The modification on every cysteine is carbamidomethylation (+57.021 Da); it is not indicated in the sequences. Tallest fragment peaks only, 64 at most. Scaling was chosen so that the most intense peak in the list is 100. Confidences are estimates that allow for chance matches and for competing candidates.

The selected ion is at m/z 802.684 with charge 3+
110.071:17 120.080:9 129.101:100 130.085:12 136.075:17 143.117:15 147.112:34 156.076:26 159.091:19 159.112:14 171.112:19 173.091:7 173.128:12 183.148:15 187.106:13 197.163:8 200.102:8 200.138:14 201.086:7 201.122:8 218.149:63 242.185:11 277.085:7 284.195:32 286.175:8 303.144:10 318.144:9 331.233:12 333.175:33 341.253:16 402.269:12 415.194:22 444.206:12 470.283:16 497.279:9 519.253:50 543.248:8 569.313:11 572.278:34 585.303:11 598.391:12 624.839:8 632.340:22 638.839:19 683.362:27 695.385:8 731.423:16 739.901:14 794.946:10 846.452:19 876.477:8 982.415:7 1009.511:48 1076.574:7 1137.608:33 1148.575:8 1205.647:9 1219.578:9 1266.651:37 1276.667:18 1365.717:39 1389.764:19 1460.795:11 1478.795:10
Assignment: VSPNDHANFGQSTNDSYPTAFH
Est. probability: 0.45
Alternatives: something else (confidence 0.55)
Fragment annotation:
| m/z | ion |
|---|---|
| 156.076 | y1 |
| 303.144 | y2 |
| 572.278 | y5 |
| 187.106 | b2 |
| 159.112 | a2 |
| 110.071 | imm(H) |
| 120.080 | imm(F) |
| 136.075 | imm(Y) |

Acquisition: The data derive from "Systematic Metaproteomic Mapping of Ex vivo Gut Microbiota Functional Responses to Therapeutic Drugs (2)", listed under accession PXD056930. Conditions of this sample: organism: human gut metagenome; material: feces (ex vivo cultured gut microbiota). Proteins were digested with trypsin. Fragmentation: HCD; instrument: Orbitrap Exploris 480.